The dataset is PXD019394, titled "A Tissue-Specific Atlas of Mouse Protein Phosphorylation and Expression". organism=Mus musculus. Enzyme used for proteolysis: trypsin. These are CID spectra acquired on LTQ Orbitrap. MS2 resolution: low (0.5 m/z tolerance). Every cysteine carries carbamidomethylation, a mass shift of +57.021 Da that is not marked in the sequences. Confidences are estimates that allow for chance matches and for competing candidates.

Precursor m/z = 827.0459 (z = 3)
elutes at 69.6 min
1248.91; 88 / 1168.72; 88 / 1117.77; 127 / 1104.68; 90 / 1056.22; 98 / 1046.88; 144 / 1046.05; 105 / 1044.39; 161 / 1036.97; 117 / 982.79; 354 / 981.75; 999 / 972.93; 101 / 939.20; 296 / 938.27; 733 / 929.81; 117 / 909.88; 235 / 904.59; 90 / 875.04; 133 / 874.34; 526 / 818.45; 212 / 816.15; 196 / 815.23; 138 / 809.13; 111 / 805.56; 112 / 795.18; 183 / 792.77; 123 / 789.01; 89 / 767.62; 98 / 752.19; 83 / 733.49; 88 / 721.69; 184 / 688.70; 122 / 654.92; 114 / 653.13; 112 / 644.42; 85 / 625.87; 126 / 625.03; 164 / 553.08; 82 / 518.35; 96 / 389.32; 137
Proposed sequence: [Gln->pyro-Glu]-QNYESGAASFHSLSLHMQDFVK 99%
Molecular formula: C110H159N29O35S
Mass error: -4.7 ppm
Bond coverage: 13 of 21
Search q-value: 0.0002
Observed mass: 2478.116 Da
Explained peaks: y18++ (981.75), y17++ (938.27), y15++ or b9-NH3 (874.34), y16++ (909.88), y12++ (721.69), y13++ (795.18), b19++ (1044.39), b3 (389.32), b20++ (1117.77), b13++ (688.70), y18+++ (654.92), y11++ (653.13), y19++ (1046.05), y6 (767.62), b4 (518.35), y7 (904.59), y9 (1104.68), y20+++ (752.19)